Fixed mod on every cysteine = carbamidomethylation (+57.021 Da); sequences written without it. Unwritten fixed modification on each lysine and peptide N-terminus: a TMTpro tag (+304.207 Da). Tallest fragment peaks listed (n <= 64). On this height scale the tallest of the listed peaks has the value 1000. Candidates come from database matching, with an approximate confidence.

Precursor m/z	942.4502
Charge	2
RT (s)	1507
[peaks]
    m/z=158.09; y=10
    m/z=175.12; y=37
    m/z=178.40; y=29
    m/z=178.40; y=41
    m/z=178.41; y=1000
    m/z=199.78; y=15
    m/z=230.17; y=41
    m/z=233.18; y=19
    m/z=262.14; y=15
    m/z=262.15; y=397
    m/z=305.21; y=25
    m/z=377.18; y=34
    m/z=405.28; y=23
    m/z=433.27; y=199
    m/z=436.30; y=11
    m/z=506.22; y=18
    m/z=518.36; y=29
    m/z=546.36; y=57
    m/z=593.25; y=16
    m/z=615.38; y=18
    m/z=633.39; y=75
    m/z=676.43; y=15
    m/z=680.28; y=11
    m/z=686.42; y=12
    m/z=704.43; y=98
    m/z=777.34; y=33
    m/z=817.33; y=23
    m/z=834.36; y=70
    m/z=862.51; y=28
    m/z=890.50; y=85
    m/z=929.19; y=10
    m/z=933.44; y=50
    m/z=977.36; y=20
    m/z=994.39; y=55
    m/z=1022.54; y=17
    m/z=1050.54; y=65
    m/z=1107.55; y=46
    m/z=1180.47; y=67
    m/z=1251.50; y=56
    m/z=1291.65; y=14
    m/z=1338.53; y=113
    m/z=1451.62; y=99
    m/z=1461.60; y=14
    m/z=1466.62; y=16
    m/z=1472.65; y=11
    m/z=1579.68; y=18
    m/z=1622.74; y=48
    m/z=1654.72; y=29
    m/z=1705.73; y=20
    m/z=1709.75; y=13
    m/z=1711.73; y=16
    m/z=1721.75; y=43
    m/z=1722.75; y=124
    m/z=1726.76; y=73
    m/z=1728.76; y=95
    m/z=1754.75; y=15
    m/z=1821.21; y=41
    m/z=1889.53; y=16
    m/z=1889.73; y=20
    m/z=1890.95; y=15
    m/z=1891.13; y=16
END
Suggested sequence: QLSAWCGPSSEDSR (99%)
Chemical formula: C72[13C]7H123N21[15N]2O28S
Theoretical neutral mass: 1882.8804 Da
Mass error: +2.9 ppm
Explained intensity: 52%
Protein: Ribonucleases P/MRP protein subunit POP1 (POP1, Q99575)
Species: Homo sapiens
Annotation: y2 262.15, b1 433.27, y12 1338.53, y13 1451.62, b4 704.43, b5 890.50, b3 633.39, y8 834.36, y10 1180.47, b6 1050.54, b2 546.36, y11 1251.50, y9 994.39, precursor-H2O^2+ 933.44, b12 1622.74, b7 1107.55, y1 175.12, y3 377.18, y7 777.34, a2 518.36, a5 862.51, tag ion 305.21, y8-NH3 817.33, a1 405.28, y9-NH3 977.36, b3-H2O 615.38, y4 506.22, a6 1022.54, y5 593.25, a4 676.43, b9 1291.65, b4-H2O 686.42, y6 680.28, y1-NH3 158.09

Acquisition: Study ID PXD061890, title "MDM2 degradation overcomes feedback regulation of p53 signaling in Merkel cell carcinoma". Taxonomy: Homo sapiens. Digestion of the proteins employed trypsin. Acquisition details: instrument Orbitrap Fusion Lumos, fragmentation HCD.